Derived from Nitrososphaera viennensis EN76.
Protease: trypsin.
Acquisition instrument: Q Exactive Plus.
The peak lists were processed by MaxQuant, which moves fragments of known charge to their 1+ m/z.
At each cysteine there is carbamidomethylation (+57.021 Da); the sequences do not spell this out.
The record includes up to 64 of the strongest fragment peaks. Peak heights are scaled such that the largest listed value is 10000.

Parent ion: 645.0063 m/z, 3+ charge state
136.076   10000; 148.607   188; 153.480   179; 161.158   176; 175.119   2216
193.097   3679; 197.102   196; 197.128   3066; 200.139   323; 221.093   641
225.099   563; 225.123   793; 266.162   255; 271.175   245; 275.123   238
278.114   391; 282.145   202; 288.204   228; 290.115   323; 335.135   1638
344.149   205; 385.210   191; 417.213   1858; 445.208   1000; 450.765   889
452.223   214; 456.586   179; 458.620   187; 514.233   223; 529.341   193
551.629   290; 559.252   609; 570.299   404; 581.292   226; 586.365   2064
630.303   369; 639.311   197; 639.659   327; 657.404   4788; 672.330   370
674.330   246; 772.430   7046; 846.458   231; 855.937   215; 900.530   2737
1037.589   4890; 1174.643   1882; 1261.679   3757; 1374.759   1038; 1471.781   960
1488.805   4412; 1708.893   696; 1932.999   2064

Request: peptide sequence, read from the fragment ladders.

Precursor (3+) at m/z 645.0063: neutral mass 1931.997 Da.

y series | from C-terminus | start H2O + H+ (19.018):
y1 175.119: +156.101 = R
y2 288.204: +113.085 = L/I
y? 529.341: +241.137 = maybe L/I + Q; order not shown
y? 586.365: +57.024 = G
y? 657.404: +71.039 = A
y? 772.430: +115.026 = D
y? 900.530: +128.100 = K
y? 1037.589: +137.059 = H
y? 1174.643: +137.054 = H
y? 1261.679: +87.036 = S
y? 1374.759: +113.080 = L/I
y? 1488.805: +114.046 = N
y? 1708.893: +220.088 = maybe G + Y; order not shown
How far from the last y ion to MH+? 224.11 = an unread stretch

b ladder, read from the N-terminal end, beginning with a proton (1.007):
b? 225.123: +224.116 = an unread stretch
b? 282.145: +57.022 = G
b? 445.208: +163.063 = Y
b? 559.252: +114.044 = N
b? 672.330: +113.078 = L/I

What the steps support is <224.116>GYNLSHHKDAG<241.137>LR; they leave the rest open. L = Leu or Ile.

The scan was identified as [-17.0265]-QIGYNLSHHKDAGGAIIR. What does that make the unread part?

[-17.0265]-QI accounts for the 224.116 gap (calc. 224.116).
GAI accounts for the 241.137 gap (calc. 241.143).
Total: 1931.997 Da calculated, 1931.997 Da from the precursor.

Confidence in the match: 99%
Identified fragments: Y immonium 136.08; y1 175.12; GY-CO internal 193.10; SH-CO internal 197.10; a2 197.13; GY internal 221.09; SH internal 225.10; b2 225.12; HK internal 266.16; y2-NH3 271.18; HH internal 275.12; YN internal 278.11; b3 282.15; y2 288.20; GYN internal 335.14; a4 417.21; b4 445.21; y9++ 450.77; NLSH internal 452.22; y5 529.34; b5 559.25; y16+++ 570.30; b10++ 581.29; y6 586.37; b11-NH3++ 630.30; y7 657.40; b6 672.33; b12++ 674.33; y8 772.43; y9 900.53; y10 1037.59; y11 1174.64; y12 1261.68; y13 1374.76; y14-NH3 1471.78; y14 1488.81; y16 1708.89; precursor 1933.00